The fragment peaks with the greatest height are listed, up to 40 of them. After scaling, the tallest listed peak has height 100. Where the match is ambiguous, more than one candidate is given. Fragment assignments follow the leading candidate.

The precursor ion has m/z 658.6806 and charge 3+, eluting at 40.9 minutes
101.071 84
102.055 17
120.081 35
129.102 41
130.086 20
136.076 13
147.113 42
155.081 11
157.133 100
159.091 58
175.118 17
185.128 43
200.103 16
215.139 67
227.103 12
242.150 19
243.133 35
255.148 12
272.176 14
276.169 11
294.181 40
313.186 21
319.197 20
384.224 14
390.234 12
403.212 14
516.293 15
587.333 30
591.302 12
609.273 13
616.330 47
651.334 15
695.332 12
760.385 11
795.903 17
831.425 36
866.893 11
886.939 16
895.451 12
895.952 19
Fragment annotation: y1 147.113 | y3 319.197 | y4 390.234 | y6 616.330 | y14^2 760.385 | y15^2 795.903 | y16^2 831.425 | y17^2 895.451 | b2 185.128 | b3 313.186 | b4 384.224 | y1-H2O 129.102 | y1-NH3 130.086 | y13-NH3^2 695.332 | y17-NH3^2 886.939 | a2 157.133 | internal QA 200.103 | internal PE 227.103 | internal LQ 242.150 | imm. Q 101.071 | imm. E 102.055 | y17^2+i 895.952
Hits:
- ALQAAIQQLAEAQPEATAK with a sodium ion in place of a proton (+21.982 Da) (unlocalised) (about even)
Neutral mass: 1973.020 Da

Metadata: Taxonomy: Homo sapiens. The sample: strain: 293FT; material: cells; genotype: Flag-TMEM216 expression; treatment: Flag pull-down, bait TMEM216; extract: anti-Flag affinity eluate, SDS-PAGE gel band. The protease here was trypsin. Note that the data were acquired on Q Exactive with HCD fragmentation.